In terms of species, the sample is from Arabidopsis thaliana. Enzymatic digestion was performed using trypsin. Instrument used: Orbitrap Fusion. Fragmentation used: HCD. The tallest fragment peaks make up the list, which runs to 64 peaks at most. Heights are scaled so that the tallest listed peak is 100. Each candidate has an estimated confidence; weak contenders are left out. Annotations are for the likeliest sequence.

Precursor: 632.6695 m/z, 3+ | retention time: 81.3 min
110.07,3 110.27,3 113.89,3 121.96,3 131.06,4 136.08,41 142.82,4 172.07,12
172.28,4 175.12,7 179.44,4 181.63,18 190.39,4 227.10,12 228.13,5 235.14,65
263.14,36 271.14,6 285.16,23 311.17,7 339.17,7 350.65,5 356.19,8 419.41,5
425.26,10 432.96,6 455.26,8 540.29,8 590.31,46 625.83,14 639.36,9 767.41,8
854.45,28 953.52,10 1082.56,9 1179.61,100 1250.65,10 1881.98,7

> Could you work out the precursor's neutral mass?
From (m/z − 1.00728) × 3 we get 1894.987 Da.

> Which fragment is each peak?
175.12: y1 +R, 425.26: y3 +LH, 540.29: y4 +D, 639.36: y5 +V, 767.41: y6 +Q, 854.45: y7 +S, 953.52: y8 +V, 1082.56: y9 +E, 1179.61: y10 +P, 590.31: y10 2+, 1250.65: y11 +A, 625.83: y11 2+, 263.14: b2 +VY, 235.14: a2, 172.07: GN internal, 227.10: PE internal, 228.13: NL internal, 271.14: VGN internal, 285.16: GNL internal, 356.19: GNLA internal, 110.07: H immonium, 136.08: Y immonium

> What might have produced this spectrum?
VYVGNLAPEVSQVDLHR
Conf.: 99%

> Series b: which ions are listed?
b2.